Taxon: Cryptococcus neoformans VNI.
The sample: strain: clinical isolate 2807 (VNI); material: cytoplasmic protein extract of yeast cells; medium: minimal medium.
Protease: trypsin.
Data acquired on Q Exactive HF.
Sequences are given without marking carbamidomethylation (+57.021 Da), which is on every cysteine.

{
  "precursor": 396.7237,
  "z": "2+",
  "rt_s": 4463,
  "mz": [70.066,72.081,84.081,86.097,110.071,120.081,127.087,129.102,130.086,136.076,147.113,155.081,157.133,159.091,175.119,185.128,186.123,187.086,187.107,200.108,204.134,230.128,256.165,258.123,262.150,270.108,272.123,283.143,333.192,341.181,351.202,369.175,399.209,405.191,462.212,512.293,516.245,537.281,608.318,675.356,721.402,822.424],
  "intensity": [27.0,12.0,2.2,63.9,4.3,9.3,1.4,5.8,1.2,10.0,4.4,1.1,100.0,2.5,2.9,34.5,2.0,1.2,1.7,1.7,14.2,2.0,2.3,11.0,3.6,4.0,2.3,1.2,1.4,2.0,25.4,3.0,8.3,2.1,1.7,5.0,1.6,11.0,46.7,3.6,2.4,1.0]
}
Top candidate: ALAWFGK (secure, 99%)
Precursor mass error: -0.2 ppm
Explained intensity: 78%
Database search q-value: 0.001
Protein match: Uncharacterized protein (CNAG_06169, J9VYB5)
Order taken from the database: none
Identified fragments:
ion	m/z
y1	147.113
y2	204.134
y3	351.202
y4	537.281
y5	608.318
y6	721.402
b2	185.128
b3	256.165
y1-H2O	129.102
y1-NH3	130.086
y2-H2O	186.123
y2-NH3	187.107
y3-H2O	333.192
a2	157.133
internal AW-CO	230.128
internal AW	258.123
internal AWF	405.191
internal AWFG	462.212
immonium K-NH3	84.081
immonium L/I	86.097
immonium F	120.081
immonium W	159.091